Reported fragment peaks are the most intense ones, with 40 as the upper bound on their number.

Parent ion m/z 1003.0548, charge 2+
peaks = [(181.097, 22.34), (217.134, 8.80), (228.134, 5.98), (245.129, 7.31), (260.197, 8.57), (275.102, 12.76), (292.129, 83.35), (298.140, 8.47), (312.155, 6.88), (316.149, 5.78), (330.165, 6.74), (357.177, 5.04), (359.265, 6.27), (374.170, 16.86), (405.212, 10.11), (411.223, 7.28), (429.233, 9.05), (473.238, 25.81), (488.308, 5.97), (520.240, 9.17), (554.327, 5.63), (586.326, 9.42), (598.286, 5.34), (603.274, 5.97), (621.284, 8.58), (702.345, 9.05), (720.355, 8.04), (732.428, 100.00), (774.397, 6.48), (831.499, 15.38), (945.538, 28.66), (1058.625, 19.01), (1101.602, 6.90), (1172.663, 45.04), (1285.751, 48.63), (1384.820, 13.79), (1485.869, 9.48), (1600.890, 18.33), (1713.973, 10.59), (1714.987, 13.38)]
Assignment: YQIDTVINLNVPFEVIK
Estimated probability: 0.99
Lower-ranked matches: -
Elemental formula: C94H149N21O27 | Calculated mass: 2004.0932 Da | Matched intensity: 92% | Cleavages seen: 13 of 16 | Taxon: Homo sapiens | Neutral mass: 2004.095 Da | Residues the ladder does not order: Y1-Q2, P12-F13, I16-K17
Assignments: 260.197 is y2, 359.265 is y3, 488.308 is y4, 732.428 is y6, 831.499 is y7, 945.538 is y8, 1058.625 is y9, 1172.663 is y10, 1285.751 is y11, 1384.820 is y12, 1485.869 is y13, 1600.890 is y14, 1713.973 is y15, 292.129 is b2, 405.212 is b3, 520.240 is b4, 621.284 is b5, 720.355 is b6, 275.102 is b2-NH3, 603.274 is b5-H2O, 702.345 is b6-H2O, 217.134 is internal-PF-CO, 228.134 is internal-IN, 245.129 is internal-PF, 298.140 is internal-DTV-H2O, 312.155 is internal-IDT-H2O, 316.149 is internal-DTV, 330.165 is internal-IDT, 357.177 is internal-QID, 374.170 is internal-PFE, 429.233 is internal-IDTV, 473.238 is internal-VPFE, 586.326 is internal-PFEVI, 1714.987 is y15 isotope

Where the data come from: This one is from Homo sapiens. Recorded for this sample: run type: fraction series; strain: Hep3B; material: cells; health: hepatocellular carcinoma; method: Q Exactive, data-dependent LC-MS/MS; fraction: fraction 15. Ion dissociation was performed by HCD.